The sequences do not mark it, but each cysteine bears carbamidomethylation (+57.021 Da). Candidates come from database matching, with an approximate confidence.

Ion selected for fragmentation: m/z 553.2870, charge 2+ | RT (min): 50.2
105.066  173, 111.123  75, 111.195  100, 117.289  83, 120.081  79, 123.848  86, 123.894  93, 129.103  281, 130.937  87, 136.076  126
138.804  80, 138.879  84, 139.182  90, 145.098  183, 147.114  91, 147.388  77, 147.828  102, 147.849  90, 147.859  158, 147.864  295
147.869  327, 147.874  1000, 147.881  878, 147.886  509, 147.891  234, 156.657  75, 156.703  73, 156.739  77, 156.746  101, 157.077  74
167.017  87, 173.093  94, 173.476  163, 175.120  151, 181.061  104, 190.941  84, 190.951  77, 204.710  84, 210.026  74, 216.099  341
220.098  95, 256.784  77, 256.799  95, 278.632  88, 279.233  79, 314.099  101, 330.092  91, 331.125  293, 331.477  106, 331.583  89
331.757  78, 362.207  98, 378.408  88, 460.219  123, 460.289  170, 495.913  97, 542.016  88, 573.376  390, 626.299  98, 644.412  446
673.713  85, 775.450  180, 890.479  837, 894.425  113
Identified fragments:
* 175.120 = y1+
* 216.099 = b2+
* 314.099 = b3-NH3+
* 331.125 = b3+
* 460.289 = y4+
* 573.376 = y5+
* 644.412 = y6+
* 775.450 = y7+
* 890.479 = y8+
Likeliest peptide: SQDMALATLR 99%
PTMs: none
Calculated monoisotopic mass: 1104.5597 Da
Share of listed intensity explained: 26%
Organism: Nitratidesulfovibrio vulgaris
Neutral mass: 1104.559 Da
Order not fixed by the main ion series: S1-Q2, A7-L9

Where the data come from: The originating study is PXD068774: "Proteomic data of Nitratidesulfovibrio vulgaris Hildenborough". Source species: Nitratidesulfovibrio vulgaris str. Hildenborough. Sample details: strain: Hildenborough DSM 644; material: whole cell pellet; treatment: no sulfamethoxazole; dose: 0 µM; medium: hydrogen, acetate, sulfate; time: day 31, late stationary phase; extract: tryptic digest of crude extract. The digest was prepared with trypsin. MS/MS on Orbitrap Fusion, fragmentation by HCD.